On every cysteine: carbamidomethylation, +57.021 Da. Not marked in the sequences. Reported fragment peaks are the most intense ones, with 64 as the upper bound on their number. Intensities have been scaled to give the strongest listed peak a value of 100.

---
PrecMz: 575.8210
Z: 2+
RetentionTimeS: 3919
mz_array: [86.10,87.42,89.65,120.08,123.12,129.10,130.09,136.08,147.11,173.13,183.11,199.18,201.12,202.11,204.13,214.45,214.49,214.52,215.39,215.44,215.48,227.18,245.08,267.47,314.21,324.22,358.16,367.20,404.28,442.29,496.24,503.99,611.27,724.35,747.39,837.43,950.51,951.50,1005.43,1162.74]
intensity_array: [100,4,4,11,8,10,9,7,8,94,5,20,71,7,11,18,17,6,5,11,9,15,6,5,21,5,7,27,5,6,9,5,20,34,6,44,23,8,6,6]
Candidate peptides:
- SLILIDEYGK (prob. 0.99)
PTMs: none | Molecular formula: C53H87N11O17 | Precursor mass error: -0.6 ppm | Cleavages seen: 8 of 9 | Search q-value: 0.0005 | Protein: MutS protein homolog 5 (MSH5, Q12175) | Location: 717-726
Annotation: y1 147.11, y2 204.13, y3 367.20, y4 496.24, y5 611.27, y6 724.35, y7 837.43, y8 950.51, b2 201.12, b3 314.21, y1-H2O 129.10, y1-NH3 130.09, b2-H2O 183.11, a2 173.13, int(LI-CO) 199.18, int(LI) 227.18, int(DE) 245.08, L/I immonium 86.10, Y immonium 136.08

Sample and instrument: Taxon: Saccharomyces cerevisiae. The sample: strain: VBD2070; material: meiotic cells; genotype: ndt80 deletion, Exo1-TAP, inducible CDC5; treatment: CDC5 induction; time: 8 h 15 min in meiosis (1 h 15 min after CDC5 induction); medium: sporulation medium; extract: Exo1-TAP pull-down, excised gel band. Enzymatic digestion was performed using trypsin. Fragmentation: HCD; instrument: Q Exactive HF-X.